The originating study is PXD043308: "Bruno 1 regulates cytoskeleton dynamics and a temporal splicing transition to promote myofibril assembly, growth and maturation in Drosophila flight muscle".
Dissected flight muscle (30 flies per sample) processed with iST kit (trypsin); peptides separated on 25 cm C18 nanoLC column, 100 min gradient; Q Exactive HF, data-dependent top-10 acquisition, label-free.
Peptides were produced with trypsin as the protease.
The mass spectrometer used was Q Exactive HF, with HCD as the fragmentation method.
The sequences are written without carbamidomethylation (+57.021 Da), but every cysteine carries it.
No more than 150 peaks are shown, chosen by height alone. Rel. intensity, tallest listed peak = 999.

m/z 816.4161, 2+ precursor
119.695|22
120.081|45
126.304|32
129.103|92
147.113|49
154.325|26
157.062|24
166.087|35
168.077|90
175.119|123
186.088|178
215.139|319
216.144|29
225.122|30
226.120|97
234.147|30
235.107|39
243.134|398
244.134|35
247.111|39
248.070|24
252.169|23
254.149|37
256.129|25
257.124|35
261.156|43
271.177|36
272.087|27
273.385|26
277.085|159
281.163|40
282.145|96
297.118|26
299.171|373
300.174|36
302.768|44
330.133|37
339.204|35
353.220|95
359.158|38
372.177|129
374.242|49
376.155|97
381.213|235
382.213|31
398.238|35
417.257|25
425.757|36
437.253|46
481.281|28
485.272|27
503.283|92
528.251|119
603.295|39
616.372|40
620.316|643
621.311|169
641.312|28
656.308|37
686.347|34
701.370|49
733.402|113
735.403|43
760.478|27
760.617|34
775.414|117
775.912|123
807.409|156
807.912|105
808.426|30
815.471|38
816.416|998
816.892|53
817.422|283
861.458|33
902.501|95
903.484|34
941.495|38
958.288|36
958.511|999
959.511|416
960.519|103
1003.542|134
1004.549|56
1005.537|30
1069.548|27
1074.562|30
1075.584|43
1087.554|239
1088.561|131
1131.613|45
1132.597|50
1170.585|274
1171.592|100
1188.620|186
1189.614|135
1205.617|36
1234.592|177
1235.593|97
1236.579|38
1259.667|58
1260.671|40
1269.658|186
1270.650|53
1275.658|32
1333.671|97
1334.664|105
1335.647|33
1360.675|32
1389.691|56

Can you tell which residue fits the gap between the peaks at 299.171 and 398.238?
Spacing 99.067 -> valine (V), residue mass 99.068.

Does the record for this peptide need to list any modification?
Yes, it bears oxidation on M5.

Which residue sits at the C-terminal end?
R, arginine.

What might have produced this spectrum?
#1 QGIVM(ox)EPQLPSNFR (very strong, 99%)

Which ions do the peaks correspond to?
958.511 y8; 816.416 p++; 620.316 y5; 959.511 y8 isotope; 299.171 b3; 1170.585 y10-CH4SO; 1087.554 y9; 381.213 b4-NH3; 1269.658 y11-CH4SO; 186.088 b2; 1234.592 y10; 277.085 internal M(ox)E; 807.409 p-H2O++; 1088.561 y9 isotope; 175.119 y1; 528.251 b5-NH3; 733.402 y6; 1334.664 y11 isotope; 807.912 p-H2O++ isotope; 960.519 y8 2nd isotope; 1171.592 y10-CH4SO isotope; 376.155 internal VM(ox)E; 1333.671 y11; 226.120 internal PQ; 1235.593 y10 isotope; 282.145 b3-NH3; 168.077 b2-H2O; 1132.597 b11-CH4SO; 120.081 immonium F; 281.163 b3-H2O; 603.295 y5-NH3; 247.111 internal VM(ox); 656.308 b6-H2O; 300.174 b3 isotope; 271.177 a3; 398.238 b4; 339.204 internal PQL; 861.458 y7; 382.213 b4-NH3 isotope; 481.281 b5-CH4SO; 1069.548 y9-H2O
Further peaks fit a co-eluting peptide: LEEAGGATSAQIELNK, 2+, precursor 815.92. Ions: 147.113 y1; 243.134 b2; 261.156 y2; 372.177 b3; 374.242 y3; 503.283 y4; 616.372 y5; 902.501 y8; 1003.542 y9; 1188.620 y12; 1259.667 y13